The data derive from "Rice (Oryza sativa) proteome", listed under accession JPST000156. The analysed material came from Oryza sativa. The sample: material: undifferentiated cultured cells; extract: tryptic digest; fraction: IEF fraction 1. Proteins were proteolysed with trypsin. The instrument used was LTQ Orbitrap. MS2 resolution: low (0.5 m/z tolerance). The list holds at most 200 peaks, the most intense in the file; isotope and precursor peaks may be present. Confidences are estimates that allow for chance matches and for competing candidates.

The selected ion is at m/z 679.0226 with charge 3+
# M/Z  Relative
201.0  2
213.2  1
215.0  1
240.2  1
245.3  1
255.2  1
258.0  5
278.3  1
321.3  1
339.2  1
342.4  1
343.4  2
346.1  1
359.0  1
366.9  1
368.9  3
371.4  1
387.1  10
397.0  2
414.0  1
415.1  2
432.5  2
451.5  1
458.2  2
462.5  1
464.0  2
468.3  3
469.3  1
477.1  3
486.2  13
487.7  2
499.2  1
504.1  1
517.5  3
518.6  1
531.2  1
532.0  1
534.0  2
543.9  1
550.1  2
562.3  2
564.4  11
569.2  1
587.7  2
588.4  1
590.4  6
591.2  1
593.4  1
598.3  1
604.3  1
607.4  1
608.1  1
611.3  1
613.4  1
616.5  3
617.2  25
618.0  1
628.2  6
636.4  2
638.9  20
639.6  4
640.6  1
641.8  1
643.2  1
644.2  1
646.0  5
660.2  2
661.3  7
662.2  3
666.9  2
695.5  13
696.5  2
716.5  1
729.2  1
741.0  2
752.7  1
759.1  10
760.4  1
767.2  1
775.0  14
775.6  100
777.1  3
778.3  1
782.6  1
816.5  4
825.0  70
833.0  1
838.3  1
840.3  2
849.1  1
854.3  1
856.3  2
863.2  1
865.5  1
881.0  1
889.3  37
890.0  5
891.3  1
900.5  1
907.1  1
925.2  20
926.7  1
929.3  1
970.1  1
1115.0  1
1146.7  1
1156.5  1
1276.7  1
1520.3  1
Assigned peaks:
y8: 816.5
y9 2+ +H: 477.1
y10 2+ +I: 534.0
y11 2+ +L: 590.4
y12 2+ +P: 638.9
y13 2+ +L: 695.5
y14 2+ +C[Carbamidomethyl]: 775.6
y14 3+: 517.5
y15 2+ +V: 825.0
y16 2+ +E: 889.3
y17 2+ +A: 925.2
y17 3+: 617.2
b4: 387.1
b5 +V: 486.2
b7 +C[Carbamidomethyl]L: 759.1
b4-H2O: 368.9
b6-H2O: 628.2
Interpretation: DAAEVC[Carbamidomethyl]LPLIHAALEGVEK (confident)
Modified residues: carbamidomethylation on C6 | Mass error: +0.2 ppm | Matched intensity: 69% | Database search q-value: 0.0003 | Precursor neutral mass: 2034.046 Da